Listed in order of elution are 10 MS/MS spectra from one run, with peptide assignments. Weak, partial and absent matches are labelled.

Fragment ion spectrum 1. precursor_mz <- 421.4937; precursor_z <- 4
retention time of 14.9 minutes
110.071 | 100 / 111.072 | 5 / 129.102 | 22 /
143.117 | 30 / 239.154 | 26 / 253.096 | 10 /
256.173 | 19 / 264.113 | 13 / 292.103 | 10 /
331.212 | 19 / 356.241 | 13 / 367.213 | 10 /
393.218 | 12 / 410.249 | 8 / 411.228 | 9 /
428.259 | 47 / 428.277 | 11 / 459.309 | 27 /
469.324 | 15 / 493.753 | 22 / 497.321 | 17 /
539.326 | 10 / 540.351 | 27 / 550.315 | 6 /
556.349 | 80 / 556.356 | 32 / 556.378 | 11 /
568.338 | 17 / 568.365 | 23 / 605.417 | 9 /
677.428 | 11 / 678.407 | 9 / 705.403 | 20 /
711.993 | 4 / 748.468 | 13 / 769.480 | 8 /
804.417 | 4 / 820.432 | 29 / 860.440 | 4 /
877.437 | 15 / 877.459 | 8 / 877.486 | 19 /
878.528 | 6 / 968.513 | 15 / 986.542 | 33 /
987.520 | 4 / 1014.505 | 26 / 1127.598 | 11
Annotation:
459.309  y4
556.356  y5
256.173  b2
497.321  b4
568.365  b5
705.403  b6
820.432  b7
877.459  b8
1014.505  b9
1127.598  b10
129.102  y1-H2O
539.326  y5-NH3
239.154  b2-NH3
367.213  b3-NH3
860.440  b8-NH3
356.241  a3
469.324  a4
410.249  internal-PGVR
110.071  imm(H)
111.072  imm(H) isotope
Assignment: VRQLAHDGHLPGVRK (strong, 95%)
Bonds covered: 9 of 14
Protein match: Small ribosomal subunit protein uS14A (rpsN, P9WH59)

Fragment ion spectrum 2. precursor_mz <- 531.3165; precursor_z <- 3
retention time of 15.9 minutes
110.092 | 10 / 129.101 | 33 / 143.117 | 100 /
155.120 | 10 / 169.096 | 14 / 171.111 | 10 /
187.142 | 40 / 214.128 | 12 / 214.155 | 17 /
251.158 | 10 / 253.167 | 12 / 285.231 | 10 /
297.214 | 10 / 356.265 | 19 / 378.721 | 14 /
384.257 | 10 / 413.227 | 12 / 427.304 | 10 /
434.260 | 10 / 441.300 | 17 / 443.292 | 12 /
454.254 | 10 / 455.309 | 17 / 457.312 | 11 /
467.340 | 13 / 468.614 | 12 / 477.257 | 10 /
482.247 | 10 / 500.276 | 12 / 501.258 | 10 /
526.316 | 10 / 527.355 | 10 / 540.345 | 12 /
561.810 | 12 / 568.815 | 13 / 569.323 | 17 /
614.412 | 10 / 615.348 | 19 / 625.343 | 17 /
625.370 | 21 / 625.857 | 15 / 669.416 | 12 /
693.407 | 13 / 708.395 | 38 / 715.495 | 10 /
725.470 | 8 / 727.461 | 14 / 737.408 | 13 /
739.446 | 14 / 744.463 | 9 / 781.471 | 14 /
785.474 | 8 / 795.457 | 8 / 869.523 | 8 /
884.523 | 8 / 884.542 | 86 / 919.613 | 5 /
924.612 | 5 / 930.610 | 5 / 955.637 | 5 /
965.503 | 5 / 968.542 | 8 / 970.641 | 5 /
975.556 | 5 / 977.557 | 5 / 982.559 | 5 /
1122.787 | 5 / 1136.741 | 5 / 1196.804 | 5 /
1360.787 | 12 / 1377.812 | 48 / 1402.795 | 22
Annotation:
615.348  y6
884.542  y8
568.815  y10++
625.370  y11++
1377.812  y12
708.395  b6
129.101  y1-H2O
434.260  y8-NH3++
982.559  y9-NH3
1360.787  y12-NH3
187.142  a2
Assignment: TLKLHDLRPARGSK (moderate, 70%)

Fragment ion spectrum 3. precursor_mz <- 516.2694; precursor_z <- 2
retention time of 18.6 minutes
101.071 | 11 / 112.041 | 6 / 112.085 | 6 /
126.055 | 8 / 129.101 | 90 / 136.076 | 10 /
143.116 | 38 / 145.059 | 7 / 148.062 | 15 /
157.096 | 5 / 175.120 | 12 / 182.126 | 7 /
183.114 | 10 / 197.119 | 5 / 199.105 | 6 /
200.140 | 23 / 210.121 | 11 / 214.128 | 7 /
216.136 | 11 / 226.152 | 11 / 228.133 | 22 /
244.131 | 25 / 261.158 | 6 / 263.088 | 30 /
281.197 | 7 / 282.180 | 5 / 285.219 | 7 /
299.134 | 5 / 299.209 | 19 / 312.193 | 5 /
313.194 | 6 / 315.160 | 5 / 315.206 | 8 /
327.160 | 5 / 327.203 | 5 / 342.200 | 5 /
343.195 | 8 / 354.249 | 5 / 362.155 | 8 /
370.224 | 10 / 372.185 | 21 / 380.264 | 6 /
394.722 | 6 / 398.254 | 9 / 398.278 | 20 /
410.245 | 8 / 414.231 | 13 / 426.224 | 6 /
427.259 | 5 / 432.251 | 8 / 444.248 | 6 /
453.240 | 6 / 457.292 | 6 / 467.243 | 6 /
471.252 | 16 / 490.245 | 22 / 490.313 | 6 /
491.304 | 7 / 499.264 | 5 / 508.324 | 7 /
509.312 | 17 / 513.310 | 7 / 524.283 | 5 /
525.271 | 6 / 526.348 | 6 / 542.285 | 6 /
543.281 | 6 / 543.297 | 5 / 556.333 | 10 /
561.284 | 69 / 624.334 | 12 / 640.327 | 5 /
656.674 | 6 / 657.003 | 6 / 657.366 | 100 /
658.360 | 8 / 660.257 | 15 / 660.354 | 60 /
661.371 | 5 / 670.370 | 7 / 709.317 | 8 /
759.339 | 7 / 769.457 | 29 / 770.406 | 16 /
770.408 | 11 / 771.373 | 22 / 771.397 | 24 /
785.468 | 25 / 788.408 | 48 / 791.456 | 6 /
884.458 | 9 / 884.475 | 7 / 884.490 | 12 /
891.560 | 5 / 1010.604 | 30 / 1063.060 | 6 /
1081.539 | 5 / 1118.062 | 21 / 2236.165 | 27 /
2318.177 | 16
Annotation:
148.062  y1
263.088  y2
362.155  y3
490.245  y4
561.284  y5
660.354  y6
788.408  y7
444.248  y8++
145.059  b2
244.131  b3
372.185  b4
471.252  b5
542.285  b6
769.457  b8
884.490  b9
543.281  y5-H2O
770.406  y7-H2O
771.397  y7-NH3
453.240  b5-H2O
524.283  b6-H2O
525.271  b6-NH3
216.136  a3
299.209  internal-VAK
327.203  internal-VQV
343.195  internal-KVD
398.278  internal-VAKV
414.231  internal-AKVD
101.071  imm(Q)
Assignment: SGVQVAKVDE (very strong, 98%)
Bonds covered: 8 of 9
Protein match: Lipid uptake coordinator A (lucA, O69690)

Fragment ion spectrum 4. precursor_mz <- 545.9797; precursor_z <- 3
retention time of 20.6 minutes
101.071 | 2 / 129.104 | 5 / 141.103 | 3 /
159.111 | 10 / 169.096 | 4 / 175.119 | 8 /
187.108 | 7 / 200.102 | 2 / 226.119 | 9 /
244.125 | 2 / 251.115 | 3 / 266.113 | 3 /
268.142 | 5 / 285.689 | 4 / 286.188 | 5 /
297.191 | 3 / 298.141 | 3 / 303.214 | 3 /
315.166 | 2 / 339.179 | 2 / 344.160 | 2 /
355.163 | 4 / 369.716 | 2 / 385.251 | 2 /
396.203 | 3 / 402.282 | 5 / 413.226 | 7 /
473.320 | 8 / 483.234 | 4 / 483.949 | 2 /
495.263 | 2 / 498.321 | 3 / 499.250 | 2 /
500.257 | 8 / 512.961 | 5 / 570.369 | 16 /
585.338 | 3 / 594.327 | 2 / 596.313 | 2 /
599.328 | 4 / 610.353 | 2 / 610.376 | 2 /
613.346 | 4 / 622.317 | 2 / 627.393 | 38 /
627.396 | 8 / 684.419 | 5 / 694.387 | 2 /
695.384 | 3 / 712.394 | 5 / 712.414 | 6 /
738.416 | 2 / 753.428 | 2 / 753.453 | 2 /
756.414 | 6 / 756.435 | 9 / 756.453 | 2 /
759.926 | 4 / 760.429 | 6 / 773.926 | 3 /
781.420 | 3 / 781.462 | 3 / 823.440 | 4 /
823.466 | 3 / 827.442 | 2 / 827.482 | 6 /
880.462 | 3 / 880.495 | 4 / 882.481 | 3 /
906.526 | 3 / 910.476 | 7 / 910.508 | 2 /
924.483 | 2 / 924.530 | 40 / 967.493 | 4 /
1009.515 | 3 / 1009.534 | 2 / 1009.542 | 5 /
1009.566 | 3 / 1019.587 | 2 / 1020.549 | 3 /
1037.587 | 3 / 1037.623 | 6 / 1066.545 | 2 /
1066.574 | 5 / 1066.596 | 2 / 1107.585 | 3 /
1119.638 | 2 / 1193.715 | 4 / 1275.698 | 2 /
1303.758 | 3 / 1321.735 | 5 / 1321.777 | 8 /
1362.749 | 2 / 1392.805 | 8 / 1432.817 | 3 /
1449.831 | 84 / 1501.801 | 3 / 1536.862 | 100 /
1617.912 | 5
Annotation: no assignments
Assignment: unassigned

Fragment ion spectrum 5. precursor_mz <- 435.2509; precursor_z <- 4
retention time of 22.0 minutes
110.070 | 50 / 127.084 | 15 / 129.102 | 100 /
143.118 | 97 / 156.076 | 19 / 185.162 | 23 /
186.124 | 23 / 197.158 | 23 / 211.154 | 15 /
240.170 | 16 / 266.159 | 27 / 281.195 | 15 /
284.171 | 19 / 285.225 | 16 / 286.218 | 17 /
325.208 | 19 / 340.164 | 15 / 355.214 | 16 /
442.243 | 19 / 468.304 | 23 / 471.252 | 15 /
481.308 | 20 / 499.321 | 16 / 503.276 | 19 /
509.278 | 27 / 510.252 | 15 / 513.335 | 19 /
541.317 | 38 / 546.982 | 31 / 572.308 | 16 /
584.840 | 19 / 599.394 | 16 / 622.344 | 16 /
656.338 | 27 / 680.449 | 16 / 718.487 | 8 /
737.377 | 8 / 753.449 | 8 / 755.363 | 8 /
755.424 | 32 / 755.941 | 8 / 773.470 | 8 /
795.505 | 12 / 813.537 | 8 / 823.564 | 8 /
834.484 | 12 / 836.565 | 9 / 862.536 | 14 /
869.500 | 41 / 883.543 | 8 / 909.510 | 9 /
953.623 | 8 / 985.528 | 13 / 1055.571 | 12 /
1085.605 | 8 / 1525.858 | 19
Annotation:
284.171  y2
355.214  y3
442.243  y4
541.317  y5
656.338  y6
1055.571  y10
584.840  y11++
1525.858  y15
509.278  y15+++
546.982  y16+++
129.102  y1-H2O
185.162  a2
869.500  precursor++
110.070  imm(H)
Assignment: VLGDGKLTAKVDVSAHK (very strong, 98%)
Bonds covered: 9 of 16
Protein match: Large ribosomal subunit protein uL15 (rplO, P9WHD7)

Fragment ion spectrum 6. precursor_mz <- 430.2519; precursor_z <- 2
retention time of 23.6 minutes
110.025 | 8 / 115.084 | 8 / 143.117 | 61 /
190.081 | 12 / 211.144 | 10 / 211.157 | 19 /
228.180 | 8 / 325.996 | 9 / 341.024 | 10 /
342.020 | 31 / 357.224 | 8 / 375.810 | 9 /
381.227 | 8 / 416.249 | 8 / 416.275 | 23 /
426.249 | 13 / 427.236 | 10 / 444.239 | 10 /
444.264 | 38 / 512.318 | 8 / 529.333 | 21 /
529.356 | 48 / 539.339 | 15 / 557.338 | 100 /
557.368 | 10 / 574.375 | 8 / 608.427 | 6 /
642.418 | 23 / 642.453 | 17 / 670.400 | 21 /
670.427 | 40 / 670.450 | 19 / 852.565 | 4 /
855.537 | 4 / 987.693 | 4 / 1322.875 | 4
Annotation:
190.081  y2
416.249  y4
357.224  b3
444.264  b4
557.338  b5
670.427  b6
426.249  b4-H2O
427.236  b4-NH3
539.339  b5-H2O
228.180  a2
Assignment: RVTSLLNG (moderate, 65%)

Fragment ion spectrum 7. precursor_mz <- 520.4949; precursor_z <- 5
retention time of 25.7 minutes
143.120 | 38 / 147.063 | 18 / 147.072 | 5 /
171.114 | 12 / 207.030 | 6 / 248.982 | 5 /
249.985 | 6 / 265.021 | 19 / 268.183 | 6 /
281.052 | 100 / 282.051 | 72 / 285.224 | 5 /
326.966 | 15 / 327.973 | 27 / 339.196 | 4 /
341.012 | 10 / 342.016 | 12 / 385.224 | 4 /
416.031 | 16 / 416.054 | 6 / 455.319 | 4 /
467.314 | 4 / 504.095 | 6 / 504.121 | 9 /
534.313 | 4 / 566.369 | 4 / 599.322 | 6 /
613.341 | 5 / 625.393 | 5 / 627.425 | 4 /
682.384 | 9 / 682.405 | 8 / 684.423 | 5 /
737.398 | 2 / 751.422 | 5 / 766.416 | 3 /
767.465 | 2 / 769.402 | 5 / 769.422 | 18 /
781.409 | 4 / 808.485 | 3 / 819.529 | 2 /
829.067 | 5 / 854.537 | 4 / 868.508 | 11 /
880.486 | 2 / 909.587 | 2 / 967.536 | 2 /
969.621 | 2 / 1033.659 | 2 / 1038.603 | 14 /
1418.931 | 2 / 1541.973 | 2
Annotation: no assignments
Assignment: no confident match

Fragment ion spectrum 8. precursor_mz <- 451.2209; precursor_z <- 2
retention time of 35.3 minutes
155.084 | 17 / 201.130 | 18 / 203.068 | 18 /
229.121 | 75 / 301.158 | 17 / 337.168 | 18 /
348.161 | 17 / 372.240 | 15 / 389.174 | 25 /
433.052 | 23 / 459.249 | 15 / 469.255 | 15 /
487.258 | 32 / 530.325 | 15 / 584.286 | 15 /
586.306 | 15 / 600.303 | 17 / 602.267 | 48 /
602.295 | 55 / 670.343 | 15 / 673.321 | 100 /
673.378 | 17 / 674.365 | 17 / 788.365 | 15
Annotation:
602.295  y5
673.321  y6
337.168  y6++
229.121  b2
584.286  y5-H2O
Assignment: VEANSEPR (moderate, 75%)

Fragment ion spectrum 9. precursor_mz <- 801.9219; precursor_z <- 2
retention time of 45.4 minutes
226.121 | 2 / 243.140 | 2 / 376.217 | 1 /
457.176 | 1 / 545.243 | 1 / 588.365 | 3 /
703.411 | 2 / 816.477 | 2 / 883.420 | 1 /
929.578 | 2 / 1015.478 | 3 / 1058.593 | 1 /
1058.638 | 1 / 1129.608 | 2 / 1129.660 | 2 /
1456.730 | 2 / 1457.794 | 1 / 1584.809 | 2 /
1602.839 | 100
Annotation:
376.217  y3
588.365  y5
703.411  y6
816.477  y7
929.578  y8
1058.593  y9
1129.660  y10
545.243  b4
1015.478  b8
1456.730  b12
457.176  b3-NH3
883.420  b7-NH3
1602.839  precursor
Assignment: MNK[Succinyl]AELIDVLTQK (very strong, 99%)
Bonds covered: 8 of 12
Protein match: DNA-binding protein HupB (hupB, P9WMK7)

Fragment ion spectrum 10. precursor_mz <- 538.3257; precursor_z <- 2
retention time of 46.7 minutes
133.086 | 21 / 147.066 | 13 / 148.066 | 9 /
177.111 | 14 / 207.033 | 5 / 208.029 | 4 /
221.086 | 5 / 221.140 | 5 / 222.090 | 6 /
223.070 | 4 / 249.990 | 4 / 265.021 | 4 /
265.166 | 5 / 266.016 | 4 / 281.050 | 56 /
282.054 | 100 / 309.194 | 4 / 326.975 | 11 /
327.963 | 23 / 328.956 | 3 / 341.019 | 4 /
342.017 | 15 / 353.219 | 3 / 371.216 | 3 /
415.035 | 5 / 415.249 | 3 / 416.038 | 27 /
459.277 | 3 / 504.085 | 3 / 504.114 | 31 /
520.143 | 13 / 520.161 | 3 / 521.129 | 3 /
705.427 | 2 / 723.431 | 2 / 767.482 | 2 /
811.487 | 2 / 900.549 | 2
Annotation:
723.431  y6
353.219  b4
Assignment: AAIPHLRAAR (very weak, 35%)

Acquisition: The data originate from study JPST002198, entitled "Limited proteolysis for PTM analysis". A mycobacterial DNA-binding protein with a long lysine-rich intrinsically disordered region was analysed for post-translational modifications by limited trypsin proteolysis. The native mycobacterial protein was compared with a recombinant version expressed in E. coli, which lacked the lysine methylation. For digestion, trypsin was used. Acquisition instrument: TripleTOF 5600.